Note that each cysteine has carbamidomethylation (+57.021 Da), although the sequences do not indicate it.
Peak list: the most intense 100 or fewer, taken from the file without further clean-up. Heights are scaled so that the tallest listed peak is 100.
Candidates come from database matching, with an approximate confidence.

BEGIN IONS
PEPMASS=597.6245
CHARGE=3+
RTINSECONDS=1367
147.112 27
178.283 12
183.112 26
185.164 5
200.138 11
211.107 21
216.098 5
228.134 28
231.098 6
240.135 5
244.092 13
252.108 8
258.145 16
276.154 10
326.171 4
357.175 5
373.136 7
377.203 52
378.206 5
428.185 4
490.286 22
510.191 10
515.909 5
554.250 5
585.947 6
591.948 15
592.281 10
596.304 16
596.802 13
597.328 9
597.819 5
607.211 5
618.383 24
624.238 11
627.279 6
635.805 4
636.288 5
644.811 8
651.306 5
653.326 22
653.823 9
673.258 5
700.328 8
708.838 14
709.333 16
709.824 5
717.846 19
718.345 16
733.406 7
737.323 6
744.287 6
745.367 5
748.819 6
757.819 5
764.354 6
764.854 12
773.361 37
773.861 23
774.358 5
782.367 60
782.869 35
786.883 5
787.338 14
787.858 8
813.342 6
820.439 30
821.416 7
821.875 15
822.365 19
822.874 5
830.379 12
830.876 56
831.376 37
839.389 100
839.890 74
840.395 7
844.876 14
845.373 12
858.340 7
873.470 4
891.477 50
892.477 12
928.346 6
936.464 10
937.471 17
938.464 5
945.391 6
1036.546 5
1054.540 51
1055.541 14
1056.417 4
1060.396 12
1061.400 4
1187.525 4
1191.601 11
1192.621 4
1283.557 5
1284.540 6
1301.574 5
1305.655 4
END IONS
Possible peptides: no peptide assigned
Observed mass: 1789.852 Da

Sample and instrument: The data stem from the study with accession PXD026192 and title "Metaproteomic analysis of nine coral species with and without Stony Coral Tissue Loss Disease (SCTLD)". Conditions of this sample: organism: Meandrina meandrites; material: coral nubbin (tissue with skeleton). Proteolysis: trypsin. The experiment used Orbitrap Fusion Lumos as its mass spectrometer.